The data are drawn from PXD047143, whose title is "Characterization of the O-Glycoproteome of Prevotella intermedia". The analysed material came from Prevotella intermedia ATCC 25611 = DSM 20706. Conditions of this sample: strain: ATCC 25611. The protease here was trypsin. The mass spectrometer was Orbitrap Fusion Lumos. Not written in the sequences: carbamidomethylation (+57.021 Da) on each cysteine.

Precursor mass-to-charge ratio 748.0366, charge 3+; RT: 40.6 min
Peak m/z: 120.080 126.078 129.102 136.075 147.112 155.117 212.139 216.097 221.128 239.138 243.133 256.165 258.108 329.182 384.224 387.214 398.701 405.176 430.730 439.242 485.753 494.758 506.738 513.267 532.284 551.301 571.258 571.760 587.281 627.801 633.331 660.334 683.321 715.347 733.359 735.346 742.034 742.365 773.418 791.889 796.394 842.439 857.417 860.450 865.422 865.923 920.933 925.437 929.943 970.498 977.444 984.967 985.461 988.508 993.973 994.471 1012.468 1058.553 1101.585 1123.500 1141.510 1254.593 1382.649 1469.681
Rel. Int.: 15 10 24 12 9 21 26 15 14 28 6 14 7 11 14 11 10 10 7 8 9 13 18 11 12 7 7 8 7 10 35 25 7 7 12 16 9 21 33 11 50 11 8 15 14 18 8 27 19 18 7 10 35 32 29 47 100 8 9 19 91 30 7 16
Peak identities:
147.112 → y1
532.284 → y4
633.331 → y5
796.394 → y6
398.701 → y6++
925.437 → y7
1012.468 → y8
506.738 → y8++
1141.510 → y9
571.258 → y9++
1254.593 → y10
627.801 → y10++
1382.649 → y11
1469.681 → y12
735.346 → y12++
791.889 → y13++
865.422 → y14++
929.943 → y15++
993.973 → y16++
256.165 → b2
384.224 → b3
513.267 → b4
660.334 → b5
773.418 → b6
387.214 → b6++
860.450 → b7
430.730 → b7++
988.508 → b8
494.758 → b8++
1101.585 → b9
551.301 → b9++
129.102 → y1-H2O
1123.500 → y9-H2O
683.321 → y11-NH3++
920.933 → y15-H2O++
984.967 → y16-H2O++
985.461 → y16-NH3++
239.138 → b2-NH3
842.439 → b7-H2O
970.498 → b8-H2O
485.753 → b8-H2O++
715.347 → b12-NH3++
742.034 → precursor-H2O+++
742.365 → precursor-NH3+++
216.097 → int SQ
243.133 → int IE
258.108 → int QE
329.182 → int LSQ
405.176 → int QEF
120.080 → imm F
136.075 → imm Y
571.760 → y9++ 13C
865.923 → y14++ 13C
994.471 → y16++ 13C
Matches:
1. (+26.02)-TKQEFLSQIESEYTNRDK (0.80)
2. none of these (0.20)
Neutral mass: 2241.088 Da